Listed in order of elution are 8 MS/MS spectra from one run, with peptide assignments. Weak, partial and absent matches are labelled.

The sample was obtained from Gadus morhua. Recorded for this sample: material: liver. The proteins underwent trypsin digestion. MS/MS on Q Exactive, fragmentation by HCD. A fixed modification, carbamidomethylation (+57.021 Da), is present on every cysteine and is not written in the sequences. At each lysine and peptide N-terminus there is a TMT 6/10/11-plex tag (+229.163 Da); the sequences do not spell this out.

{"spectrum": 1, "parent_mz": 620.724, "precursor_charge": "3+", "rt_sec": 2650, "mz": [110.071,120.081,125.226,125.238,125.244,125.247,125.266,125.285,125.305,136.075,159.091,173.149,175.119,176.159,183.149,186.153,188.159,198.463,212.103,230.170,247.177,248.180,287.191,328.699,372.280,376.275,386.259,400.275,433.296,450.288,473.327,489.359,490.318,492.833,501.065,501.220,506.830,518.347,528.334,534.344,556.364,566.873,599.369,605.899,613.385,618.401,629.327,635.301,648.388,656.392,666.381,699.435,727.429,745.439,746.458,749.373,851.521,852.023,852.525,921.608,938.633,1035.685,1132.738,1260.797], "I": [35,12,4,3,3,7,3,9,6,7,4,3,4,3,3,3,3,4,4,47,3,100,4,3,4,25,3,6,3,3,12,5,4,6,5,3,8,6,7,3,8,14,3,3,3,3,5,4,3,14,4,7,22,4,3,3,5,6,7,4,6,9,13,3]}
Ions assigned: 376.275 (y1), 473.327 (y2), 938.633 (y6), 1035.685 (y7), 518.347 (y7^2+), 1132.738 (y8), 566.873 (y8^2+), 1260.797 (y10), 287.191 (b1), 400.275 (b2), 528.334 (b3), 599.369 (b4), 656.392 (b5), 727.429 (b6), 921.608 (y6-NH3), 372.280 (a2), 699.435 (a6), 230.170 (cleaved tag)
Best hit: GLQAGAPPPIVRPK selected as M+1
Confidence: almost certain
Order not fixed by the main ion series: P9-R12

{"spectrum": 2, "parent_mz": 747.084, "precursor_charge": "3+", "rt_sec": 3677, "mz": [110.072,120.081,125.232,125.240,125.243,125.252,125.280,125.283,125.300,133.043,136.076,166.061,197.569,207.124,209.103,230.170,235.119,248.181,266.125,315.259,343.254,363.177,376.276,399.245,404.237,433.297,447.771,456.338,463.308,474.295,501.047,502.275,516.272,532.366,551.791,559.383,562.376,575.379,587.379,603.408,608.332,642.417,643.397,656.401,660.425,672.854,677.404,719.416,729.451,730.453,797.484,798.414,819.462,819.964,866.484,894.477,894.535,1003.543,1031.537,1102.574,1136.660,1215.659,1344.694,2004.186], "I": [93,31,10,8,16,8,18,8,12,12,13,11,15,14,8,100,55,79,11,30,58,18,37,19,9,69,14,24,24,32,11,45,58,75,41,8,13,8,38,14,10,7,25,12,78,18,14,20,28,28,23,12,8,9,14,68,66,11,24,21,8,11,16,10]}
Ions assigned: 376.276 (y1), 433.297 (y2), 532.366 (y3), 660.425 (y4), 797.484 (y5), 399.245 (y5^2+), 894.535 (y6), 447.771 (y6^2+), 1136.660 (y8), 343.254 (b1), 474.295 (b2), 587.379 (b3), 894.477 (b5), 1031.537 (b6), 516.272 (b6^2+), 1102.574 (b7), 551.791 (b7^2+), 1215.659 (b8), 608.332 (b8^2+), 1344.694 (b9), 672.854 (b9^2+), 642.417 (y4-H2O), 643.397 (y4-NH3), 315.259 (a1), 559.383 (a3), 866.484 (a5), 1003.543 (a6), 207.124 (int(PH-CO)), 209.103 (int(HA)), 235.119 (int(PH)), 266.125 (int(HQ)), 363.177 (int(PHQ)), 110.072 (H immonium), 120.081 (F immonium), 133.043 (C(cam) immonium), 230.170 (cleaved tag)
Best hit: IMICFHALEPHQVGK selected as M+1
Confidence: almost certain
Order not fixed by the main ion series: C4-F5

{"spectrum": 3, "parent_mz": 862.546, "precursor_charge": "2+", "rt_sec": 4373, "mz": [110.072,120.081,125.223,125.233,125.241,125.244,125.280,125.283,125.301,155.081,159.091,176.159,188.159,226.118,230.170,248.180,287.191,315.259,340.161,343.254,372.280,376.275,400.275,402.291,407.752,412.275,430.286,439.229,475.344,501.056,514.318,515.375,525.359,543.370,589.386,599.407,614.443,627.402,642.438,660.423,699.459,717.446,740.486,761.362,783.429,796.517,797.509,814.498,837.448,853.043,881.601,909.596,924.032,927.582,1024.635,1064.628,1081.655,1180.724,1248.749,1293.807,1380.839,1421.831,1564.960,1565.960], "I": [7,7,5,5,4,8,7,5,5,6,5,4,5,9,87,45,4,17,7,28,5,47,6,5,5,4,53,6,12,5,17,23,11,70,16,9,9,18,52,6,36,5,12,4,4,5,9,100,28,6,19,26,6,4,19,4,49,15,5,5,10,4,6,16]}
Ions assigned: 376.275 (y1), 475.344 (y2), 589.386 (y3), 660.423 (y4), 717.446 (y5), 814.498 (y6), 407.752 (y6^2+), 927.582 (y7), 1024.635 (y8), 1081.655 (y9), 1180.724 (y10), 1293.807 (y11), 1380.839 (y12), 343.254 (b1), 430.286 (b2), 543.370 (b3), 642.438 (b4), 699.459 (b5), 796.517 (b6), 909.596 (b7), 1248.749 (b11), 1064.628 (y9-NH3), 412.275 (b2-H2O), 525.359 (b3-H2O), 315.259 (a1), 402.291 (a2), 515.375 (a3), 614.443 (a4), 881.601 (a7), 853.043 (prec-H2O^2+), 155.081 (int(GP)), 226.118 (int(PGA)), 340.161 (int(PGAN)), 439.229 (int(PGANV)), 230.170 (cleaved tag)
Best hit: LSLVGPLPGANVK selected as M+1
Confidence: almost certain
Order not fixed by the main ion series: none

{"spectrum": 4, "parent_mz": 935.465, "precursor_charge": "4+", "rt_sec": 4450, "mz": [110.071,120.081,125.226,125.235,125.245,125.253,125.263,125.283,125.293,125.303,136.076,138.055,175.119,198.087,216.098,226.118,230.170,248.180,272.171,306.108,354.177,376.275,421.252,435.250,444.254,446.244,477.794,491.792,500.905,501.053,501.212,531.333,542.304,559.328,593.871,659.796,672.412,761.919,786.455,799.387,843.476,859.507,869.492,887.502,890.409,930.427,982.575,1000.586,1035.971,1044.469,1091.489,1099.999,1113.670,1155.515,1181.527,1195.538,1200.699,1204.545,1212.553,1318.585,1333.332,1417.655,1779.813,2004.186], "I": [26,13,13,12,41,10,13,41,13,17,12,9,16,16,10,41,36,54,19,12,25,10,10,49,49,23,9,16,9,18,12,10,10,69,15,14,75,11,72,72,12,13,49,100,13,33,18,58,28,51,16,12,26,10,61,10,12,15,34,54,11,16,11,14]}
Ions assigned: 175.119 (y1), 272.171 (y2), 542.304 (y5), 799.387 (y7), 930.427 (y8), 1044.469 (y9), 1181.527 (y10), 1318.585 (y11), 659.796 (y11^2+), 1417.655 (y12), 1779.813 (y15), 890.409 (y15^2+), 1035.971 (y17^2+), 1099.999 (y18^2+), 1212.553 (y20^2+), 446.244 (b2), 559.328 (b3), 672.412 (b4), 786.455 (b5), 887.502 (b6), 1000.586 (b7), 1113.670 (b8), 1200.699 (b9), 1091.489 (y18-NH3^2+), 1155.515 (y19-NH3^2+), 869.492 (b6-H2O), 982.575 (b7-H2O), 531.333 (a3), 859.507 (a6), 198.087 (int(NT-H2O)), 216.098 (int(NT)), 226.118 (int(PQ)), 354.177 (int(PQQ)), 110.071 (H immonium), 120.081 (F immonium), 136.076 (Y immonium), 230.170 (cleaved tag)
Best hit: SEILNTLLSNPQQYQNTFVHHNMPCGNVPR selected as M+1
Confidence: about even
Runners-up: SEILNTLLSN[Deamidated]PQQYQNTFVHHNMPCGNVPR, about even
Either deamidation, or the instrument picked a heavier isotope.

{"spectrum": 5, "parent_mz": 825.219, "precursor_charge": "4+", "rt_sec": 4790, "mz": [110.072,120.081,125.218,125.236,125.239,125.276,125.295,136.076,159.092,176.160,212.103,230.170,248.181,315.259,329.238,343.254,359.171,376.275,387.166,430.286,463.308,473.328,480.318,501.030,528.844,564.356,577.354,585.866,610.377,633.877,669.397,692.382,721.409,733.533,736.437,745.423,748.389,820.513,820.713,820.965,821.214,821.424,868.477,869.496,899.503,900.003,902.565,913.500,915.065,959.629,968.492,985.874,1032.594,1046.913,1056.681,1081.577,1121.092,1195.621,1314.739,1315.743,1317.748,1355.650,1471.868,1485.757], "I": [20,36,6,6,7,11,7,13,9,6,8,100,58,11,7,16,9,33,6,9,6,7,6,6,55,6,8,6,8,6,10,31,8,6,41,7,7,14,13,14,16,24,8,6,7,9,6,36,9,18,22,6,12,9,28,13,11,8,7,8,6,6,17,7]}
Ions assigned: 376.275 (y1), 733.533 (y2), 959.629 (y4), 480.318 (y4^2+), 1056.681 (y5), 528.844 (y5^2+), 585.866 (y6^2+), 1471.868 (y9), 736.437 (y9^2+), 915.065 (y10^2+), 610.377 (y10^3+), 343.254 (b1), 430.286 (b2), 577.354 (b3), 692.382 (b4), 821.424 (b5), 968.492 (b6), 1081.577 (b7), 1195.621 (b8), 1355.650 (b9), 913.500 (b11^2+), 1121.092 (b15^2+), 315.259 (a1), 820.713 (prec-NH3^4+), 212.103 (int(NP)), 359.171 (int(FNP)), 745.423 (int(NCLK)), 120.081 (F immonium), 230.170 (cleaved tag), 820.965 (prec-NH3^4+ iso1), 821.214 (prec-NH3^4+ iso2)
Best hit: LSFDEFLNCLKPGFNPPEKK selected as M+1
Confidence: almost certain
Order not fixed by the main ion series: P12-F14, P17-E18

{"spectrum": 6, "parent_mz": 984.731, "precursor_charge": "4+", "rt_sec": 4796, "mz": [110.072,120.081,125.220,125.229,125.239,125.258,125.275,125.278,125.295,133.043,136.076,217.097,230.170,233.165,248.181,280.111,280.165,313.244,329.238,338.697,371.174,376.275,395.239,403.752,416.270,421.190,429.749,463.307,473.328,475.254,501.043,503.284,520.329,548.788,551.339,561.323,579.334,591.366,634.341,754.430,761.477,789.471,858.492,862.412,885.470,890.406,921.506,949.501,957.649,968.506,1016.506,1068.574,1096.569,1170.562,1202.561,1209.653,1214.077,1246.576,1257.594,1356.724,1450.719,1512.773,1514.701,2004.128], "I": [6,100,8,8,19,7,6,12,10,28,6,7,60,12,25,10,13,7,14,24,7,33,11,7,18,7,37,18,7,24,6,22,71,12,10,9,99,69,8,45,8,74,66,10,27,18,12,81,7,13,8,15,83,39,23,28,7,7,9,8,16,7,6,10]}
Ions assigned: 376.275 (y1), 463.307 (y2), 520.329 (y3), 591.366 (y4), 754.430 (y5), 885.470 (y6), 1016.506 (y13^2+), 1202.561 (y16^2+), 329.238 (b1), 416.270 (b2), 579.334 (b3), 789.471 (b5), 949.501 (b6), 1096.569 (b7), 1209.653 (b8), 1356.724 (b9), 968.506 (y7-CH4SO), 1450.719 (y11-CH4SO), 1170.562 (y16-CH4SO^2+), 561.323 (b3-H2O), 1512.773 (b11-H2O), 551.339 (a3), 761.477 (a5), 921.506 (a6), 1068.574 (a7), 371.174 (int(PLC)), 421.190 (int(LCF)), 890.406 (int(PCDCK)), 120.081 (F immonium), 133.043 (C(cam) immonium), 136.076 (Y immonium), 230.170 (cleaved tag)
Best hit: VSYPLCFIFSSPCDCKPEQQM[Oxidation]MYAGSK selected as M+2
Confidence: highly likely
Order not fixed by the main ion series: P4-L5, P12-D14, C15-M21

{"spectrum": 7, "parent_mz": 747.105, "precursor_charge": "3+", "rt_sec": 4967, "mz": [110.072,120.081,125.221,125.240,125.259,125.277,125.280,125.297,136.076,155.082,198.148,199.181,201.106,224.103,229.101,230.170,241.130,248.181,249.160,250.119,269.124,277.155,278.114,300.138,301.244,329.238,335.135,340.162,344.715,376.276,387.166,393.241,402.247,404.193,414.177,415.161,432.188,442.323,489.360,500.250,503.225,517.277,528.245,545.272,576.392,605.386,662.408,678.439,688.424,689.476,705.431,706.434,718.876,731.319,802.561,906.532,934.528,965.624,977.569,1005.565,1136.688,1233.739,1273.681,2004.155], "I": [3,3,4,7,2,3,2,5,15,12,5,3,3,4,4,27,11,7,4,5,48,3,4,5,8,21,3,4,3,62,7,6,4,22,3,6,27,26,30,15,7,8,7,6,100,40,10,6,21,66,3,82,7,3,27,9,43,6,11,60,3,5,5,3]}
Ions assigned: 376.276 (y1), 489.360 (y2), 576.392 (y3), 689.476 (y4), 802.561 (y5), 965.624 (y6), 1136.688 (y8), 1233.739 (y9), 329.238 (b1), 442.323 (b2), 605.386 (b3), 706.434 (b4), 934.528 (b6), 1005.565 (b7), 1273.681 (b10), 688.424 (b4-H2O), 301.244 (a1), 678.439 (a4), 906.532 (a6), 977.569 (a7), 155.082 (int(PG)), 201.106 (int(PM-CO)), 229.101 (int(PM)), 249.160 (int(LY-CO)), 250.119 (int(NY-CO)), 269.124 (int(PGN)), 277.155 (int(LY)), 278.114 (int(NY)), 300.138 (int(PMA)), 335.135 (int(GNY)), 340.162 (int(APGN)), 432.188 (int(PGNY)), 545.272 (int(PGNYL)), 136.076 (Y immonium), 230.170 (cleaved tag)
Best hit: VLYTPMAPGNYLISIK selected as M+1
Confidence: almost certain
Order not fixed by the main ion series: P5-M6, G9-N10

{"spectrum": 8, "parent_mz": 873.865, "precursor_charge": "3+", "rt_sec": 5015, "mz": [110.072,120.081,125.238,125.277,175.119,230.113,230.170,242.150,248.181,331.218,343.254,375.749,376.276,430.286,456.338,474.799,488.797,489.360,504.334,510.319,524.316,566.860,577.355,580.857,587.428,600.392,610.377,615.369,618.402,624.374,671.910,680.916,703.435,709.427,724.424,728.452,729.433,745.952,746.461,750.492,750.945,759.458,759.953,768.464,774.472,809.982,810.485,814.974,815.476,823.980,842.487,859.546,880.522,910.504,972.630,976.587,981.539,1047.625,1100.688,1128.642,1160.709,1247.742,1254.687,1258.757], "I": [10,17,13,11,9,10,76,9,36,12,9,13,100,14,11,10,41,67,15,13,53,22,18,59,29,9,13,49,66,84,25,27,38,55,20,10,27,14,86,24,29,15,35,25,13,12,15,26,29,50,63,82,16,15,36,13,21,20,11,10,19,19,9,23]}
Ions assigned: 376.276 (y1), 489.360 (y2), 618.402 (y3), 746.461 (y4), 859.546 (y5), 972.630 (y6), 1100.688 (y7), 1258.757 (y9), 587.428 (b1), 750.492 (b2), 375.749 (b2^2+), 976.587 (b4), 488.797 (b4^2+), 1047.625 (b5), 524.316 (b5^2+), 1160.709 (b6), 580.857 (b6^2+), 1247.742 (b7), 624.374 (b7^2+), 680.916 (b8^2+), 709.427 (b9^2+), 759.953 (b10^2+), 823.980 (b11^2+), 880.522 (b12^2+), 600.392 (y3-H2O), 728.452 (y4-H2O), 729.433 (y4-NH3), 615.369 (b7-H2O^2+), 671.910 (b8-H2O^2+), 750.945 (b10-H2O^2+), 814.974 (b11-H2O^2+), 230.113 (int(TQ)), 242.150 (int(QL)), 230.170 (cleaved tag), 815.476 (b11-H2O^2+ iso1)
Best hit: KYPEALSLGTQLLQELK selected as M+1
Confidence: almost certain
Order not fixed by the main ion series: P3-E4